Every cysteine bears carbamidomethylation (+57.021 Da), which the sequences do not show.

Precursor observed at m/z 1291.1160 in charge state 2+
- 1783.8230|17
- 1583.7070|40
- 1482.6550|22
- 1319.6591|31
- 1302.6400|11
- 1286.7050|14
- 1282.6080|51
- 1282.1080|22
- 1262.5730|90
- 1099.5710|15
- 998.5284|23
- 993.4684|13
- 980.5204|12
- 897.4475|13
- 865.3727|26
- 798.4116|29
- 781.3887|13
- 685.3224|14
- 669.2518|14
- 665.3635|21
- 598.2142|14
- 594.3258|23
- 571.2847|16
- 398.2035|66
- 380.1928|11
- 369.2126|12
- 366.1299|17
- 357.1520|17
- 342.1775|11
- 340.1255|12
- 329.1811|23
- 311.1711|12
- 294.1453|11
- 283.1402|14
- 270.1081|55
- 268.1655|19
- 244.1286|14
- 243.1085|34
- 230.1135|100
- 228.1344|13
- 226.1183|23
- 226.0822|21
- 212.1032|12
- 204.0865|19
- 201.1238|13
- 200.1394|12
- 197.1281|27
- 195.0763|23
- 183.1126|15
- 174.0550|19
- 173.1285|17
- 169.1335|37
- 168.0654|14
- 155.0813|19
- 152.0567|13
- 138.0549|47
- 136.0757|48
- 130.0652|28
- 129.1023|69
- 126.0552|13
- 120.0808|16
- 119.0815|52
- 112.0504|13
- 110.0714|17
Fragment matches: y2+ 366.1299, y4+ 598.2142, y5+ 669.2518, y7+ 865.3727, y8+ 993.4684, y11+ 1262.5730, y13+ 1482.6550, y14+ 1583.7070, y16+ 1783.8230, b2+ 230.1135, b3+ 329.1811, b5+ 571.2847, b6+ 685.3224, b7+ 798.4116, b9+ 998.5284, b10+ 1099.5710, b12+ 1319.6591, b2-H2O+ 212.1032, b3-H2O+ 311.1711, b7-NH3+ 781.3887, b9-H2O+ 980.5204, b12-NH3+ 1302.6400, precursor-H2O++ 1282.1080, precursor-NH3++ 1282.6080, internal PG 155.0813, internal PV-CO 169.1335, internal TV-CO 173.1285, internal TV-H2O 183.1126, internal PV 197.1281, internal QV-CO 200.1394, internal TV 201.1238, internal QV 228.1344, internal NQ 243.1085, internal DK 244.1286, internal PVA 268.1655, internal PGD 270.1081, internal QVN 342.1775, internal NQN 357.1520, internal PVAT 369.2126, internal PGDK 398.2035, internal PGDKPV 594.3258, imm(Y) 136.0757
Peptide: TQVNQNITVTGYPGDKPVATMW(diox)E
Confidence: fairly high, 90%
Other contenders: none
Modifications: dioxidation on W22
Chemical formula: C112H173N29O39S
Calculated mass: 2580.2166 Da
Precursor mass error: +0.3 ppm
Explained intensity: 69%
Bonds covered: 13 of 22
Taxon: Staphylococcus aureus
Neutral mass: 2580.217 Da
Order taken from the database: T1-Q2, N4-Q5, T8-V9, G11-Y12, P13-D15, P17-V18, T20-M21, W22-E23

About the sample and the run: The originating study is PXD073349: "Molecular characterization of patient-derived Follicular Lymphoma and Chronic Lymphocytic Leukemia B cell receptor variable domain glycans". Organism(s): Homo sapiens. Recorded for this sample: material: B cell receptor immunoglobulin (gel band); isotype: IgM. The proteins had been digested by Glu-C. Which instrument? Orbitrap Exploris 480.